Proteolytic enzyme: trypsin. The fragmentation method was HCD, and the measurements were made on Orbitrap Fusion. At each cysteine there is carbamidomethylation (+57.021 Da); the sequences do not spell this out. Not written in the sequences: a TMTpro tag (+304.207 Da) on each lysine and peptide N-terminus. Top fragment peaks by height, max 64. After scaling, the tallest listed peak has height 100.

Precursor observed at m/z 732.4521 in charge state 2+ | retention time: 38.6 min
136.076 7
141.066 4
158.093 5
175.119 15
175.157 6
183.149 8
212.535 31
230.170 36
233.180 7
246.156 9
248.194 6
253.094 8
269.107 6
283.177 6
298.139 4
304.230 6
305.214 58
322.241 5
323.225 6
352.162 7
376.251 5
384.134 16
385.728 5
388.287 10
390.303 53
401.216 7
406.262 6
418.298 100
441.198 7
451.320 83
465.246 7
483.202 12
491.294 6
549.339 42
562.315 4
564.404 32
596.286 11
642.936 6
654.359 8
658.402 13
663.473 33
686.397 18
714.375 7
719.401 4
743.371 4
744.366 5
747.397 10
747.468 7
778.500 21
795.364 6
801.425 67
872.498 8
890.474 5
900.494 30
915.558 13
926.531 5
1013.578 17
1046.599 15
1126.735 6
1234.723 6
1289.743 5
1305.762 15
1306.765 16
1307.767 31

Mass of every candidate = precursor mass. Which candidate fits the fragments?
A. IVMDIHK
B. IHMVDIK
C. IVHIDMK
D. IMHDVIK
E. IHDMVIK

Option D, IMHDVIK. b and y ion matches: 4 for A, 8 for B, 4 for C, 13 for D and 9 for E.

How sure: very strong, 99%
Identified fragments: 418.298 -> b1, 451.320 -> y1, 801.425 -> b4, 305.214 -> whole tag, 390.303 -> a1, 549.339 -> b2, 663.473 -> y3, 564.404 -> y2, 900.494 -> b5, 778.500 -> y4, 686.397 -> b3, 1013.578 -> b6, 384.134 -> int. MHD, 1046.599 -> y6, 915.558 -> y5, 658.402 -> a3, 483.202 -> int. MHDV, 872.498 -> a5, 253.094 -> int. HD, 352.162 -> int. HDV, 465.246 -> int. HDVI, 401.216 -> b4^2+, 269.107 -> int. MH